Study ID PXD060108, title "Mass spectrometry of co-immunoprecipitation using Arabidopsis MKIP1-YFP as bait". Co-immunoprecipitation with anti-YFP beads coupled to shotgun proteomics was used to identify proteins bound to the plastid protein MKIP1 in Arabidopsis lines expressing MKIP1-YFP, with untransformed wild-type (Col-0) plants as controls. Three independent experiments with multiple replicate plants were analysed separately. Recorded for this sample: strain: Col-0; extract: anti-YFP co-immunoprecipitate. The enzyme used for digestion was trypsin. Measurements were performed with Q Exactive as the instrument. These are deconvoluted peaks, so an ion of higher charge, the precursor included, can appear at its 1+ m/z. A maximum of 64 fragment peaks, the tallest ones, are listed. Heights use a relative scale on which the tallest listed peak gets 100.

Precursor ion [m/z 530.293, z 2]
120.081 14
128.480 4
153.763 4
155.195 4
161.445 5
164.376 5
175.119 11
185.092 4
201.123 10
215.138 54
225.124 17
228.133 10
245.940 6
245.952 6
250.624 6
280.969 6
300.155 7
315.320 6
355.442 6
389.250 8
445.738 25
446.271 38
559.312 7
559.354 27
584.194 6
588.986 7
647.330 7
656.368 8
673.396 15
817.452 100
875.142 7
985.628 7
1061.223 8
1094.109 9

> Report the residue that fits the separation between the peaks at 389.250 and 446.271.
Measured gap 57.021 versus residue mass 57.021: a match to glycine (G).

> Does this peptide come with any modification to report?
No, there is none to report.

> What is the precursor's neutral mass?
Computed: 1058.571 Da. Method: (m/z − 1.00728) × 2.

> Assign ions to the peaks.
- y1, 175.12
- a2, 215.14
- b2-H2O, 225.12
- int(NL), 228.13
- b3, 300.16
- y3, 389.25
- y4, 446.27
- y5, 559.35
- y6-NH3, 656.37
- y6, 673.40
- y8, 817.45

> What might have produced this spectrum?
  ELGSNLGTIR | 99%

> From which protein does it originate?
Potassium transporter 13 (POT13, Q8LPL8), residues 598 to 607; number of other genes with the same peptide: 1.